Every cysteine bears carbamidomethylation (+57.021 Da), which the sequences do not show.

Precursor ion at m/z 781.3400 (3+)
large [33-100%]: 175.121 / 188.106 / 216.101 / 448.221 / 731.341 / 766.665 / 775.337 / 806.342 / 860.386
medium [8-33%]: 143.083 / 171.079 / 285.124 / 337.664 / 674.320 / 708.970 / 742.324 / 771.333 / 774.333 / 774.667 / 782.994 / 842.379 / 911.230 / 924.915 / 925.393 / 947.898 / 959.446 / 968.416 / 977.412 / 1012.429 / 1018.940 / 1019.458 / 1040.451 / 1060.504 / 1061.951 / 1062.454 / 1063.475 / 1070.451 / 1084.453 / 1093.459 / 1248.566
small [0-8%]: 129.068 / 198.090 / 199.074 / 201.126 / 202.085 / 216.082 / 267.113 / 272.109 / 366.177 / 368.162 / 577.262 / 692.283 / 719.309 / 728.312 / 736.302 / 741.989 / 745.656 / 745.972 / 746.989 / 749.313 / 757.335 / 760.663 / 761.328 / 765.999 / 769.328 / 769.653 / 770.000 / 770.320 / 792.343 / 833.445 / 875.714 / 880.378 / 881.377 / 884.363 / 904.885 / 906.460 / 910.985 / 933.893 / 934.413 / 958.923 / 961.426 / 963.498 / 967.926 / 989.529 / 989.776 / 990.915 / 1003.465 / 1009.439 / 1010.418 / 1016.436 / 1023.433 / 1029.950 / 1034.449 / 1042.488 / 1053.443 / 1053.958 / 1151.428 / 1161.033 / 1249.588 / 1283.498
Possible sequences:
1. (+43.01)-N(+0.98)TSTSSSASGGLGMTVEGPEGSER (45%)
2. (+43.01)-NTSTSSSASGGLGMTVEGPEGSER picked at isotope +1 (40%)
Either deamidation, or the instrument picked a heavier isotope.
Organism: Homo sapiens
Precursor neutral mass: 2340.998 Da
Fragment assignments under the best match: 175.121 = y1, 201.126 = int(TV), 202.085 = int(SGG), 216.101 = y4-NH3 2+, 337.664 = y6 2+, 366.177 = y7 2+, 448.221 = y4, 577.262 = y5, 674.320 = y6, 731.341 = y7, 842.379 = y8-H2O, 860.386 = y8, 1042.488 = y10-H2O, 1060.504 = y10, 1248.566 = y12

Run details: The material is from Homo sapiens. Protease used: trypsin. How were the ions fragmented? By HCD.